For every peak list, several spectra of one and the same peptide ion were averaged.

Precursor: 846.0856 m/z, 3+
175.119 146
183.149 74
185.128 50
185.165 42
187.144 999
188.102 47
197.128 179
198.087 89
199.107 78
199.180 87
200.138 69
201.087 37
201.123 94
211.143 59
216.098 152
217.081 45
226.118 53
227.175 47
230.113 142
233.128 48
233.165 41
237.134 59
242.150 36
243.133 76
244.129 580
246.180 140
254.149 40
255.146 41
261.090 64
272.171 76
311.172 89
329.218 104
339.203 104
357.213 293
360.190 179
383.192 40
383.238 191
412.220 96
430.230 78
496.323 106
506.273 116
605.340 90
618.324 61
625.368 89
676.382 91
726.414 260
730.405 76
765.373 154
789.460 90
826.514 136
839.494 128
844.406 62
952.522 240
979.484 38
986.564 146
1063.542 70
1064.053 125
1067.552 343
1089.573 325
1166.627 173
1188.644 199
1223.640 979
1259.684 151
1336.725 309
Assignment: TINTLNDTGSMEAVCFLTELHVK
Certainty: 98%
Molecular formula: C109H178N28O37S2
Share of listed intensity explained: 34%
Cleavages seen: 11 of 22
Species: Escherichia coli
Peak assignments: a2 187.144; b2-H2O 197.128; y2 246.180; b3-H2O 311.172; y3 383.238; b4-H2O 412.220; b4 430.230; y4 496.323; y5 625.368; y6 726.414; y7 839.494; y8 986.564; y9 1089.573; y10 1188.644; y11 1259.684

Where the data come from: Taxon: Escherichia coli. Dissociation method: HCD.